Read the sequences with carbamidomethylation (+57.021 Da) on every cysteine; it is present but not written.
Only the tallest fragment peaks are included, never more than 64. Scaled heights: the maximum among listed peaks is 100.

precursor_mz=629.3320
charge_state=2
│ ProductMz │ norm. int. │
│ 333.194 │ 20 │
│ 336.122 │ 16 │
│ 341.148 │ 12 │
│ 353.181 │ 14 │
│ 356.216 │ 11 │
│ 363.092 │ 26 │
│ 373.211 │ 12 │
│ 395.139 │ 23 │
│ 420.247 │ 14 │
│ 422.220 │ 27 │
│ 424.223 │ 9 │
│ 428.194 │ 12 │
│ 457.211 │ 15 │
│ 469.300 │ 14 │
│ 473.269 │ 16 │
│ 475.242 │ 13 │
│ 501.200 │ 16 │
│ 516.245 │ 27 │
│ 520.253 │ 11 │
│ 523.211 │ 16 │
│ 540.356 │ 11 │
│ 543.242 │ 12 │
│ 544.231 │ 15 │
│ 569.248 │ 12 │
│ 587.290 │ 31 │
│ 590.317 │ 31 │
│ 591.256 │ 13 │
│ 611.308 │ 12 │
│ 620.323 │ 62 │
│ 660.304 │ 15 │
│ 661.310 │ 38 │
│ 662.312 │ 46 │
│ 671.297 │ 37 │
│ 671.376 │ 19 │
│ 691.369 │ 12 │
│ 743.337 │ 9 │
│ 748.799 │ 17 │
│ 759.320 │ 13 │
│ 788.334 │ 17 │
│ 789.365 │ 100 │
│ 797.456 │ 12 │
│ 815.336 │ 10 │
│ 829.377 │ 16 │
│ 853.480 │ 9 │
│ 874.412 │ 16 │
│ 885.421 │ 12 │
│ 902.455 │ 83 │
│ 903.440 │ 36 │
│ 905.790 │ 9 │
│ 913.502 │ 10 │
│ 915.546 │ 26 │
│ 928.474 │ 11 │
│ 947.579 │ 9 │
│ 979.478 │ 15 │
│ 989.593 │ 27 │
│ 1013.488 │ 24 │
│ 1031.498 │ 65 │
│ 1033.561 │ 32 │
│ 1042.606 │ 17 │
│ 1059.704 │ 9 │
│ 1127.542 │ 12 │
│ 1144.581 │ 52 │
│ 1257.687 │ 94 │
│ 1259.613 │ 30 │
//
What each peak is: y3 at 475.242, y5 at 661.310, y6 at 789.365, y7 at 902.455, y8 at 1031.498, y8++ at 516.245, y9 at 1144.581, b3 at 356.216, b4 at 469.300, y7-NH3 at 885.421, y8-H2O at 1013.488, y9-NH3 at 1127.542, b8-H2O at 928.474, precursor-H2O++ at 620.323
Sequences that fit: {"LLEIQADYHR": "99%"}
Mass error: -1.5 ppm; Matched intensity: 35%; Cleavages seen: 6 of 9; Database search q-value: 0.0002; Order not fixed by the main ion series: A6-D7, Y8-R10

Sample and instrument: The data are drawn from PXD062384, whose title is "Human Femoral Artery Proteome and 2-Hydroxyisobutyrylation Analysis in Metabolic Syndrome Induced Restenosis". The sample is from Homo sapiens. The proteins were cleaved with trypsin. Which instrument? timsTOF Pro. Fragment peaks have been charge-reduced to 1+ wherever their charge could be determined.